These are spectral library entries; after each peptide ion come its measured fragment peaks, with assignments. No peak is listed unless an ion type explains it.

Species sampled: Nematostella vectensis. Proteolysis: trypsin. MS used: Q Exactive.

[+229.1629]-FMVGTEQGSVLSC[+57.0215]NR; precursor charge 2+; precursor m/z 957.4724
175.118|28 "y1+"
230.169|100 "whole tag"
272.134|10 "y2-NH3+"
349.242|27 "a1+"
377.237|68 "b1+"
480.283|16 "a2+"
508.277|70 "b2+"
519.196|8 "y4-NH3+"
536.223|11 "y4+"
579.350|12 "a3+"
607.345|35 "b3+"
649.307|9 "y5+"
664.366|14 "b4+"
765.414|12 "b5+"
892.427|14 "y8+"
894.456|20 "b6+"
1020.485|21 "y9+"
1022.517|11 "b7+"
1149.528|14 "y10+"
1166.569|15 "b9+"
1250.575|12 "y11+"
1265.634|12 "b10+"
1307.595|55 "y12+"
1378.719|8 "b11+"
1406.665|31 "y13+"
1537.704|35 "y14+"
Match probability: 99%

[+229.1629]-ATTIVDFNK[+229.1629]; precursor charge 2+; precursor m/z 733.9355
120.080|5 "immonium F"
230.169|100 "whole tag"
273.211|17 "a1+"
301.206|22 "b1+"
374.258|5 "a2+"
376.274|27 "y1+"
402.253|18 "b2+"
475.306|6 "a3+"
485.289|5 "b3-H2O+"
490.317|13 "y2+"
503.301|30 "b3+"
588.389|8 "a4+"
598.374|5 "b4-H2O+"
616.384|25 "b4+"
637.384|41 "y3+"
715.451|15 "b5+"
752.410|21 "y4+"
830.478|39 "b6+"
851.478|19 "y5+"
964.562|10 "y6+"
977.546|8 "b7+"
1065.608|9 "y7+"
1091.591|7 "b8+"
1166.658|13 "y8+"
Match probability: 99%

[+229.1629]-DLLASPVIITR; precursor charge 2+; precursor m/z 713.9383
112.086|9 "immonium R-NH3"
158.090|14 "y1-NH3+"
169.131|12 "internal PV-CO"
175.117|83 "y1+"
197.126|16 "internal PV"
230.167|78 "whole tag"
259.137|25 "y2-NH3+"
276.163|10 "y2+"
310.209|17 "internal PVI"
345.193|100 "b1+"
372.220|10 "y3-NH3+"
430.281|25 "a2+"
458.275|47 "b2+"
571.358|53 "b3+"
642.395|46 "b4+"
704.930|18 "p-H2O++"
711.414|27 "b5-H2O+"
729.425|66 "b5+"
785.478|30 "y7+"
856.515|53 "y8+"
897.548|10 "a7+"
925.544|65 "b7+"
969.597|40 "y9+"
1038.625|29 "b8+"
1082.680|73 "y10+"
Match probability: 99%